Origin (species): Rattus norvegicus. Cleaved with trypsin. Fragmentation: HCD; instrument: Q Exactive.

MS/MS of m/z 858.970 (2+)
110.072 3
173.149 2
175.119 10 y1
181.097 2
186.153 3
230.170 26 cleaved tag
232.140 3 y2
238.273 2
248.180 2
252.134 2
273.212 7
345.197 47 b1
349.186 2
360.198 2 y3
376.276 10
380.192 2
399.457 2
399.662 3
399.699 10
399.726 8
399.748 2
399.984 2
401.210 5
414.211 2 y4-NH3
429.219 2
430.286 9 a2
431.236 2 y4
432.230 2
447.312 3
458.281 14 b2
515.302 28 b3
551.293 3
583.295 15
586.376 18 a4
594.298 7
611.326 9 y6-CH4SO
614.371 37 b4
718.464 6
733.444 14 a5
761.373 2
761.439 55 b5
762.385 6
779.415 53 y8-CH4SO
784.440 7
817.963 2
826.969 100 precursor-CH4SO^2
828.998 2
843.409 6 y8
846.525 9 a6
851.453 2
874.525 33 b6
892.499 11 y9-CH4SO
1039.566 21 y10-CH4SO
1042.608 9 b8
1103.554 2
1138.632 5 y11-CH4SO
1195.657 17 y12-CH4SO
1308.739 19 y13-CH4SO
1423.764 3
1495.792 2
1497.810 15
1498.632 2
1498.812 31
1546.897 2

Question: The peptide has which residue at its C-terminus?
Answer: Arginine (R)

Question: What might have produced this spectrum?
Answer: [+229.1629]-DLGVFIPAPM[+15.9949]AQGR, probability 99%

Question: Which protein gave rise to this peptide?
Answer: Eukaryotic translation initiation factor 4 gamma 2 (Eif4g2, A0ABZ3NNC4), residues 333 to 346; it is shared, with other genes numbering 2.

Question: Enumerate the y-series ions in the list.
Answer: y1, y2, y3, y4 and y8.

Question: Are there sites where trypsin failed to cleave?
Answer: Count: 0.

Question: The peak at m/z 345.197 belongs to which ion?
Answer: m/z 345.197 = b1; the first residue (D), charge 1+.